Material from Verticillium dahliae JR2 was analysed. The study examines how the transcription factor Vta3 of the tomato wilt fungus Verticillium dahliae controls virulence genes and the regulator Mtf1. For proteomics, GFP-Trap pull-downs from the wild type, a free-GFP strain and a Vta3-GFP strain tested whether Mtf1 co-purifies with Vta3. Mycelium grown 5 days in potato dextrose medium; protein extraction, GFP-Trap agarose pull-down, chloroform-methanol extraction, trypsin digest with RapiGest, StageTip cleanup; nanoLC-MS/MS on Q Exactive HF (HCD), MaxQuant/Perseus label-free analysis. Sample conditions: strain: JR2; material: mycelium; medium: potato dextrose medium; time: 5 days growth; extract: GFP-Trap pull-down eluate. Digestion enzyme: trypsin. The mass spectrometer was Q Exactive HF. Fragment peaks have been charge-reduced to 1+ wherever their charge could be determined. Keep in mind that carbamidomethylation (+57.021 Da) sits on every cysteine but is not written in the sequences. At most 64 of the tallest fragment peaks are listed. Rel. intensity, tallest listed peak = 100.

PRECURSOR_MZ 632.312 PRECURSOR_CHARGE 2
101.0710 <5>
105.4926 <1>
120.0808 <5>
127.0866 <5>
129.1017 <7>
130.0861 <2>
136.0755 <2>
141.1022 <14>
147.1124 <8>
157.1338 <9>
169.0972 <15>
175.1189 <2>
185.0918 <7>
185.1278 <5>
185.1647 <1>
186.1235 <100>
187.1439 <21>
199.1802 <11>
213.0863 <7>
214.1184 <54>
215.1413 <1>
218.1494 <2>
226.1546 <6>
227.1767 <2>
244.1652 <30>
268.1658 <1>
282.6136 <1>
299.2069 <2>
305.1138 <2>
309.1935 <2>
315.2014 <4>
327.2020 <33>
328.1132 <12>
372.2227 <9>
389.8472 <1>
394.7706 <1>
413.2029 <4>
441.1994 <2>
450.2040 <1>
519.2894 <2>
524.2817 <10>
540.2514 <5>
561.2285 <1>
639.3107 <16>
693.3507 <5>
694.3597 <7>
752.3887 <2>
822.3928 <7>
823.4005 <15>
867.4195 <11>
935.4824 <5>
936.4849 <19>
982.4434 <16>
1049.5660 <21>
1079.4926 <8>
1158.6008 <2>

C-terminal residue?
Arginine (R).

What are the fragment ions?
175.12 = y1 +R | 524.28 = y4 +TTF | 639.31 = y5 +D | 752.39 = y6 +I | 867.42 = y7 +D | 982.44 = y8 +D | 1079.49 = y9 +P | 540.25 = y9^2+ | 185.13 = b2 +IA | 157.13 = a2 | 120.08 = imm F

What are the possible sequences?
- IAPDDIDTTFR, 99%

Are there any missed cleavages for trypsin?
No, none.

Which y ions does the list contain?
y1, y4, y5, y6, y7, y8 and y9.